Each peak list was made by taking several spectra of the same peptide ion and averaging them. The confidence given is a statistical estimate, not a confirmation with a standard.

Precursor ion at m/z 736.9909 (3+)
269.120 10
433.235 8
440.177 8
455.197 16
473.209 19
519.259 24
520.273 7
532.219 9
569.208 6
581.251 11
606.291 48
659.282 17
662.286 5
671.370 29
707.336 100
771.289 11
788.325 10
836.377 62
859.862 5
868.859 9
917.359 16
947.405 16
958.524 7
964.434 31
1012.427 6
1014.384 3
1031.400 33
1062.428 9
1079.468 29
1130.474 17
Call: NATWWEENVDQETSSAWR [very strong, 99%]
Theoretical neutral mass: 2207.9508 Da
Intensity explained: 85%
Order not fixed by the main ion series: N1-A2, T3-W4, S15-R18
Peak identities:
269.120 10 b3-H2O
433.235 8 none
440.177 8 none
455.197 16 b4-H2O
473.209 19 b4
519.259 24 y4
520.273 7 none
532.219 9 none
569.208 6 none
581.251 11 y10-NH3(2+)
606.291 48 y5
659.282 17 b5
662.286 5 none
671.370 29 none
707.336 100 y6
771.289 11 none
788.325 10 b6
836.377 62 y7
859.862 5 y14-H2O(2+)
868.859 9 y14(2+)
917.359 16 b7
947.405 16 y8-NH3
958.524 7 none
964.434 31 y8
1012.427 6 y16(2+)
1014.384 3 b8-NH3
1031.400 33 b8
1062.428 9 y9-NH3
1079.468 29 y9
1130.474 17 b9

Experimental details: Sample origin: Zea mays. How were the ions fragmented? By CID.